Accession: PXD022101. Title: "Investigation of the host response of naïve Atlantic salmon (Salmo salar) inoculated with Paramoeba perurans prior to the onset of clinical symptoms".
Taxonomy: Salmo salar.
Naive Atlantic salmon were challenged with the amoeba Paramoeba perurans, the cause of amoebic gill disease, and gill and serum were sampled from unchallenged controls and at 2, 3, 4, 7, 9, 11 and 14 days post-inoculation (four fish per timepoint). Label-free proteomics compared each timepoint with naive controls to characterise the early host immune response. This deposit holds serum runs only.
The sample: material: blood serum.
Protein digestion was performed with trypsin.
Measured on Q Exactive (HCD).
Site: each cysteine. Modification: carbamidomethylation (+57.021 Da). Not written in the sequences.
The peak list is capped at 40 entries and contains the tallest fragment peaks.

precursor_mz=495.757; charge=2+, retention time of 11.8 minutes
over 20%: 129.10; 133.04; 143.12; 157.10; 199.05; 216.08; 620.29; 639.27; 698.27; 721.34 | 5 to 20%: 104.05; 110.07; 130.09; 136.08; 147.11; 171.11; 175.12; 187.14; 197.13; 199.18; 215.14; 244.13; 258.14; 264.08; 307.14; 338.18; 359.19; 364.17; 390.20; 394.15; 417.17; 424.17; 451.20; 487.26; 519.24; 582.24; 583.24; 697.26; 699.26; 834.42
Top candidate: GVITTENEK
P(correct): 0.99
Other candidates: -
Elemental formula: C41H71N11O17; Theoretical neutral mass: 989.5029 Da; Explained intensity: 36%; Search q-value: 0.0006; Precursor neutral mass: 989.499 Da; Termini: one end was not made by the enzyme
Ions assigned: 129.10 a2, 130.09 y1-NH3, 147.11 y1, 157.10 b2, 258.14 y2-H2O, 390.20 y3, 519.24 y4, 620.29 y5, 721.34 y6, 834.42 y7